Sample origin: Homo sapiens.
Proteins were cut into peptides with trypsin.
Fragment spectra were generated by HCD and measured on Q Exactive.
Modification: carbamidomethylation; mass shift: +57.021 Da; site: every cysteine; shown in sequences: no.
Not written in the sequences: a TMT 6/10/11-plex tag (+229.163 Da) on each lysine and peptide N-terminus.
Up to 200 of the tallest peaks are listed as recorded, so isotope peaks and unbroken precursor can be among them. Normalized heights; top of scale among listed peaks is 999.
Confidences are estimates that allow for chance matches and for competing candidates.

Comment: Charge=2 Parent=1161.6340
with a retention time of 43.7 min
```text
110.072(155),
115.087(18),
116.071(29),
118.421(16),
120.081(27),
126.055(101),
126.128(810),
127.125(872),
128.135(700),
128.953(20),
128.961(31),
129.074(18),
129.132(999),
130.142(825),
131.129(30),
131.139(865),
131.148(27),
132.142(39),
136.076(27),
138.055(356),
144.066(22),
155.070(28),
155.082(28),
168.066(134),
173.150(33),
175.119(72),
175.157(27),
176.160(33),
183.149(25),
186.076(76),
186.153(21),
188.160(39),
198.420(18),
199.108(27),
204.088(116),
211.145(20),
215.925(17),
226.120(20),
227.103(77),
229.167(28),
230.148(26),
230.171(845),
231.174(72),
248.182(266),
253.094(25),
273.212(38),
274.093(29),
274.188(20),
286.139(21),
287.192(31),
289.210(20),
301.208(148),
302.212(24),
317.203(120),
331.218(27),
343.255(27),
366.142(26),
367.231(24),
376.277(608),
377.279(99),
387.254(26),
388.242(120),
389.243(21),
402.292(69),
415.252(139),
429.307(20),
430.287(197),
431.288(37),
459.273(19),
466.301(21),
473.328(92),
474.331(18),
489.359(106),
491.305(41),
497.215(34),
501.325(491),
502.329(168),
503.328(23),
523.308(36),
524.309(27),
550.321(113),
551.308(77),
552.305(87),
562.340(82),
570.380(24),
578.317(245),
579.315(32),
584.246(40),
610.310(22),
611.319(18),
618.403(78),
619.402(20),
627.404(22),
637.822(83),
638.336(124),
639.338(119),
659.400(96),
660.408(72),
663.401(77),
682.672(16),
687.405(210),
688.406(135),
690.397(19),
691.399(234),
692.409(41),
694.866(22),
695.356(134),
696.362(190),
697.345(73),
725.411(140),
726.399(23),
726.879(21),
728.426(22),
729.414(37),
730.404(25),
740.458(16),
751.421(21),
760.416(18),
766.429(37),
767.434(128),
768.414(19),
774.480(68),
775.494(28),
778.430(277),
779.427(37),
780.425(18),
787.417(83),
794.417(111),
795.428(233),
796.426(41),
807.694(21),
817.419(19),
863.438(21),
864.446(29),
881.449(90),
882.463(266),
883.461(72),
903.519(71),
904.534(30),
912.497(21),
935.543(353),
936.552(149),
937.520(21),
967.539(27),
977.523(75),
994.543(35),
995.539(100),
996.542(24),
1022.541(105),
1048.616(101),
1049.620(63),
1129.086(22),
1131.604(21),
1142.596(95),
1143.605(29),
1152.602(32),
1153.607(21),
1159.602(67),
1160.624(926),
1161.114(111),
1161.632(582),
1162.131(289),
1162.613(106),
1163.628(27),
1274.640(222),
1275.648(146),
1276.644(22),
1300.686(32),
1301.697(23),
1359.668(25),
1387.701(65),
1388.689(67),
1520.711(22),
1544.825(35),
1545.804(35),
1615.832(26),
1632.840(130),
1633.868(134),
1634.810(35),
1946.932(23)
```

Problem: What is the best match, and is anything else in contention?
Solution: GQYISPFHDIPIYADK
Estimated confidence: 0.99
Lower-ranked matches: -

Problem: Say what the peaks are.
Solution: 110.072 immonium H, 120.081 immonium F, 126.128 reporter, 127.125 reporter, 128.135 reporter, 129.132 reporter, 130.142 reporter, 131.139 reporter, 131.148 reporter, 132.142 reporter+i, 136.076 immonium Y, 230.171 whole tag, 231.174 whole tag+i, 287.192 b1, 376.277 y1, 377.279 y1+i, 387.254 a2, 415.252 b2, 491.305 y2, 497.215 internal PFHD, 550.321 a3, 562.340 y3, 578.317 b3, 579.315 b3+i, 637.822 b9^2, 663.401 a4, 691.399 b4, 725.411 y4, 760.416 b5-18, 778.430 b5, 779.427 b5+i, 780.425 b5+2i, 935.543 y6, 936.552 y6+i, 1022.541 b7, 1048.616 y7, 1049.620 y7+i, 1142.596 b8-17, 1143.605 b8-17+i, 1159.602 b8, 1161.632 parent^2, 1162.131 parent^2+i, 1274.640 b9, 1275.648 b9+i, 1276.644 b9+2i, 1300.686 y9, 1301.697 y9+i, 1387.701 b10, 1544.825 y11

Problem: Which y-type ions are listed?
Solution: y1, y2, y3, y4, y6, y7, y9 and y11.

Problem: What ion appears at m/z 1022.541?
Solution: That peak, m/z 1022.541, is b7: the first 7 residues (GQYISPF), charge 1+.